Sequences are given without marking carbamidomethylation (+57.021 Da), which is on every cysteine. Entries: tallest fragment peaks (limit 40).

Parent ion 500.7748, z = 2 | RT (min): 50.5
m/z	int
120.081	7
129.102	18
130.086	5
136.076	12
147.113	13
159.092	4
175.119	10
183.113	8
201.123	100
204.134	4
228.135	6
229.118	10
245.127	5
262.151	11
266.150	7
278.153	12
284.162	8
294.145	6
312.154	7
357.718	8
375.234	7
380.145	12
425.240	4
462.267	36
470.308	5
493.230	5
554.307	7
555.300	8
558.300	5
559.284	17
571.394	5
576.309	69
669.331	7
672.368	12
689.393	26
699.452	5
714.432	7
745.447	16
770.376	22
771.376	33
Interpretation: (pyro)-QSILNSLSR
Match confidence: 0.99
Molecular formula: C42H73N13O15; Precursor error: +0.1 ppm; Explained intensity: 39%; Cleavages seen: 6 of 8; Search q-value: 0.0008; From protein: RNA cytidine acetyltransferase (NAT10, Q9H0A0); Taxon: Homo sapiens; Precursor neutral mass: 999.535 Da
Peaks accounted for:
- 175.119: y1
- 245.127: y2-NH3
- 262.151: y2
- 284.162: a3
- 294.145: b3-H2O
- 312.154: b3
- 375.234: y3
- 425.240: b4
- 462.267: y4
- 558.300: y5-H2O
- 559.284: y5-NH3
- 576.309: y5
- 672.368: y6-NH3
- 689.393: y6

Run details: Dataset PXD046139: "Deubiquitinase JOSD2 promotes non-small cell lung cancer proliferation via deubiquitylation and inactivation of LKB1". The sample originates from Homo sapiens. Conditions of this sample: material: cell lysate affinity pull-down. The proteins underwent trypsin digestion. Instrument: Q Exactive Plus; fragmentation: HCD.